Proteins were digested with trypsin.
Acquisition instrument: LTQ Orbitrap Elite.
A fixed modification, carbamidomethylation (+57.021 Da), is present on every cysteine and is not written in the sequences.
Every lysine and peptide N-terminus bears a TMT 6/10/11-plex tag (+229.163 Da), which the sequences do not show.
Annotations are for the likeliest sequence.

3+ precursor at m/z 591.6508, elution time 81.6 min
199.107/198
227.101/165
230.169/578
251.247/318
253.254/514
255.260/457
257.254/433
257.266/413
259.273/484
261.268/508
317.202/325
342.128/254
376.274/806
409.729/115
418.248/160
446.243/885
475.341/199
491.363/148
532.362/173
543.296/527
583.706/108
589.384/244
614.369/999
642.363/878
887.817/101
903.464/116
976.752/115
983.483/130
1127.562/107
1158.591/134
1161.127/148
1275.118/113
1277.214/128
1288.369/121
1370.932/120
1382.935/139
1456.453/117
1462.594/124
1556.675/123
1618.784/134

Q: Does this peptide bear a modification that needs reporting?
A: Nope.

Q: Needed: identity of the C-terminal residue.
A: It is lysine (K).

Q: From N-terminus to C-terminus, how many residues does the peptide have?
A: The peptide is 13 residues long.

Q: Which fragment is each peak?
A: y1 (376.274) | y2 (475.341) | y3 (532.362) | y4 (589.384) | b1 (317.202) | b2 (446.243) | b3 (543.296) | b4 (642.363) | b7 (983.483) | a2 (418.248) | a4 (614.369) | PED internal (342.128) | intact tag (230.169)

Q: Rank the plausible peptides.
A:
- SEPVPEDNSGGVK (prob. 99%)

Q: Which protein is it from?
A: Protein disulfide-isomerase (MGAL_10B041861, A0A8B6G1S8), residues 353 to 365.

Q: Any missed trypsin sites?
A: It has none.

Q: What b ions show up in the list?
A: b1, b2, b3, b4 and b7.

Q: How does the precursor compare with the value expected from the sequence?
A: Computed m/z 591.6525, giving -2.9 ppm error.